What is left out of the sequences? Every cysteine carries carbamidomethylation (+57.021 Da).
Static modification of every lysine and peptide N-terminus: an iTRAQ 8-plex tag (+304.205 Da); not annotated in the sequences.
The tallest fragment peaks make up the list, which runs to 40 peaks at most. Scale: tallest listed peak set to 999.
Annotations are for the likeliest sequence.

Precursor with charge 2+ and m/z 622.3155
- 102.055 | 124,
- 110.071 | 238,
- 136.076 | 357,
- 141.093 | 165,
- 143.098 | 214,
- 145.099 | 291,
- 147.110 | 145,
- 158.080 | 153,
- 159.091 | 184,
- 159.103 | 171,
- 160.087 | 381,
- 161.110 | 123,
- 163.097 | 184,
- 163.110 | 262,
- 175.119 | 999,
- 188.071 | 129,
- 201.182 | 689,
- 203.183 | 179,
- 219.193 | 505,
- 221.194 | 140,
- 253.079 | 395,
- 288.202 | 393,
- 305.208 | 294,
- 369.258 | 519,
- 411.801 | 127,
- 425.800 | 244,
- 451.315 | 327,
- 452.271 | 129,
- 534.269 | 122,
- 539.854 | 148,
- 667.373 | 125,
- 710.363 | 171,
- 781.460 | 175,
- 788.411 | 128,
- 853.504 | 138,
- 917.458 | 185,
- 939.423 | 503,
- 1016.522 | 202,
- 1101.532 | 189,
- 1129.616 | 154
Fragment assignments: y_1 +R 175.119, y_4 +LMD 534.269, b_3 +FEE 710.363, Imm-E 102.055
Assignment: FEELMDR, 85%
Calculated mass: 1242.6221 Da; Precursor mass error: -4.6 ppm; Share of listed intensity explained: 14%; Bond coverage: 2 of 6; Protein's organism: Penaeus vannamei

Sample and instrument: The origin of the sample is Penaeus vannamei. Experimental condition: material: hepatopancreas; treatment: white spot syndrome virus infection; time: 12 h post infection. The digesting enzyme was trypsin. Which instrument? Q Exactive HF.